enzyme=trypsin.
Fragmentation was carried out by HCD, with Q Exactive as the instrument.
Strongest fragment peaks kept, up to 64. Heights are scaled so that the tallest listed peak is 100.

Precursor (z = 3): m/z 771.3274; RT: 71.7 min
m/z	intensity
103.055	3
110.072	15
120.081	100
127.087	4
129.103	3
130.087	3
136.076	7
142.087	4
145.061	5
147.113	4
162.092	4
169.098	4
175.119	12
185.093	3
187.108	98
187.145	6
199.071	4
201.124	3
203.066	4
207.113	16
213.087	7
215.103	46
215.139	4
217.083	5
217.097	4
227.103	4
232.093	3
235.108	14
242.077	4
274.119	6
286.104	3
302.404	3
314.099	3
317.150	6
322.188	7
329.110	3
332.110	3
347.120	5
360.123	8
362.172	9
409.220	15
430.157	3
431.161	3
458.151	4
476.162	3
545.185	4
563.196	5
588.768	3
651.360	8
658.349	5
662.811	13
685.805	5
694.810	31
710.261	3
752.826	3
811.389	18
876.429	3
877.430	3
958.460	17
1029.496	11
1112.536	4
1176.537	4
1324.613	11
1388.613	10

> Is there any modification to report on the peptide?
Yes, this peptide has oxidation on M12, carbamidomethylation on C15 and a diglycine remnant of ubiquitin on K16.

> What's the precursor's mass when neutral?
2310.960 Da, i.e. (m/z − 1.00728) × 3.

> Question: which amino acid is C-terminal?
That is arginine (R).

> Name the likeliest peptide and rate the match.
DVFSGSDTDPDM[Oxidation]AFC[Carbamidomethyl]K[GG]SFR
Match probability: 99%
Other candidates: none

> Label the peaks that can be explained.
175.119: y1 +R; 322.188: y2 +F; 409.220: y3 +S; 651.360: y4 +K[GG]; 811.389: y5 +C[Carbamidomethyl]; 958.460: y6 +F; 1029.496: y7 +A; 1176.537: y8 +M[Oxidation]; 588.768: y8^2; 1388.613: y10 +PD; 694.810: y10^2; 215.103: b2 +DV; 362.172: b3 +F; 1112.536: y8-64; 1324.613: y10-64; 662.811: y10-64^2; 685.805: y10-18^2; 187.108: a2; 145.061: int(SG); 185.093: int(DP-28); 199.071: int(DT-18); 203.066: int(SD); 207.113: int(FS-28); 213.087: int(DP); 217.083: int(DT); 217.097: int(FS-18); 232.093: int(SGS); 235.108: int(FS); 314.099: int(DTD-18); 332.110: int(DTD); 347.120: int(SGSD); 360.123: int(PDM[Oxidation]); 431.161: int(PDM[Oxidation]A); 120.081: imm F

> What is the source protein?
Multifunctional procollagen lysine hydroxylase and glycosyltransferase LH3 (PLOD3, O60568), residues 480 to 498.

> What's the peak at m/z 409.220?
It is y3 at m/z 409.220: the last 3 residues (SFR), charge 1+.

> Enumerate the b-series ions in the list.
b2 and b3.